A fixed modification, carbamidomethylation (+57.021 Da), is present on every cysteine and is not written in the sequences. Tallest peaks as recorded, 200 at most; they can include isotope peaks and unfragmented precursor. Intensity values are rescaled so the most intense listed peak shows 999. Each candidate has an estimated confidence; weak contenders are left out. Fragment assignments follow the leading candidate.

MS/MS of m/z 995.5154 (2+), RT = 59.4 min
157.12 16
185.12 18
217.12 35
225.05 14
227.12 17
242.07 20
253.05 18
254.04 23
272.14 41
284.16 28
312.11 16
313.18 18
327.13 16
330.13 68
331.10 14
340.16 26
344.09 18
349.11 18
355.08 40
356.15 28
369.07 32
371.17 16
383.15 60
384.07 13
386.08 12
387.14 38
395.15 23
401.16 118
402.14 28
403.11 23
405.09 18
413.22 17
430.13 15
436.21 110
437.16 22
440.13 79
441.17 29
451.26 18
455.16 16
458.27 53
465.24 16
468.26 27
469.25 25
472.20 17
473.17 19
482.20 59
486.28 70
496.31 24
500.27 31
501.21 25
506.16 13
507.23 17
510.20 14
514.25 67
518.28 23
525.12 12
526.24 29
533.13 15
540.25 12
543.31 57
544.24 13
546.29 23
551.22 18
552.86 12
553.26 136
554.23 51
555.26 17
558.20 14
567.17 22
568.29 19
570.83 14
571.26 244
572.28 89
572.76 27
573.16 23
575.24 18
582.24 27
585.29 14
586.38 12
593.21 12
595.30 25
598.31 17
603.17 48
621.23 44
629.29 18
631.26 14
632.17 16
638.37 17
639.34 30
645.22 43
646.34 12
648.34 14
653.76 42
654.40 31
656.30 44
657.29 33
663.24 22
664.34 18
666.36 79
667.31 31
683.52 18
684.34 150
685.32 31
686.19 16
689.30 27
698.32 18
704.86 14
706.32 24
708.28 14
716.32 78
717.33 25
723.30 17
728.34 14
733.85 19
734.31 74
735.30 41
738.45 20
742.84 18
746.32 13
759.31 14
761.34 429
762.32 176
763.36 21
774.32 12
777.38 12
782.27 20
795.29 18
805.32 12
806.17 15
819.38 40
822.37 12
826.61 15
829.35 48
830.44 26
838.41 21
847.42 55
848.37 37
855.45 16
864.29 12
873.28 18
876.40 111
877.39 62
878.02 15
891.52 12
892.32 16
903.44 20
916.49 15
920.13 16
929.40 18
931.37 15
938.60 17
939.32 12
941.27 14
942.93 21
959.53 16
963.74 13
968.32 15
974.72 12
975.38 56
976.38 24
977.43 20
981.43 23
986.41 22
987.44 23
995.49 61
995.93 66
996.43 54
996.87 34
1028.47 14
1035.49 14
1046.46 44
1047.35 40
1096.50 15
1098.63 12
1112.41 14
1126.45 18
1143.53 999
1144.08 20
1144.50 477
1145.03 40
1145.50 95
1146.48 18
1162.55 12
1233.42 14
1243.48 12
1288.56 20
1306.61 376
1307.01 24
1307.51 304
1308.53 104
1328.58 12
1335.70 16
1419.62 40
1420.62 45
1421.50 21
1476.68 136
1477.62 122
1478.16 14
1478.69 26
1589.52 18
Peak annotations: y11 at 1143.53, y7 at 761.34, y12 at 1306.61, b6 at 571.26, y7 13C at 762.32, b7 at 684.34, b6-H2O at 553.26, y14 at 1476.68, y14 13C at 1477.62, b4 at 401.16, y8 at 876.40, y4 at 436.21, b7-H2O at 666.36, a5 at 486.28, b5 at 514.25, y8 13C at 877.39, b4-H2O at 383.15, a6 at 543.31, y9 at 975.38, b8 at 847.42, b6-H2O 13C at 554.23, b8-H2O at 829.35, y10 at 1046.46, a7 at 656.30, y12^2 at 653.76, b3 at 272.14, a8 at 819.38, y13 at 1419.62, b8 13C at 848.37, b7 13C at 685.32, b7-H2O 13C at 667.31, b4 13C at 402.14, b5-H2O at 496.31, y9 13C at 976.38, b3-H2O at 254.04, y4 13C at 437.16, y12-H2O at 1288.56, y17^2 at 903.44, b4-H2O 13C at 384.07
Top hit: AISELGIYPAVDPLDSSSR
Certainty: 0.99
Elemental formula: C87H140N22O31; Bond coverage: 12 of 18; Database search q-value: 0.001; Order not fixed by the main ion series: A1-I2, P13-D15, S16-R19

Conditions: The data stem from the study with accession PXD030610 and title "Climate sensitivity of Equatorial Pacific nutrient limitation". 100–120 l seawater filtered on 3 µm and 0.2 µm filters; SDS/HEPES extraction, magnetic bead (SP3) cleanup, trypsin digestion; C18 nanoLC, 100-min gradient, Orbitrap Fusion DDA with ion-trap MS/MS; label-free spectral counting. The sample: organism: marine plankton community; material: filtered near-surface seawater particles. Digest: trypsin. The data come from Orbitrap Fusion. Fragment masses are of low resolution, good to about 0.5 m/z.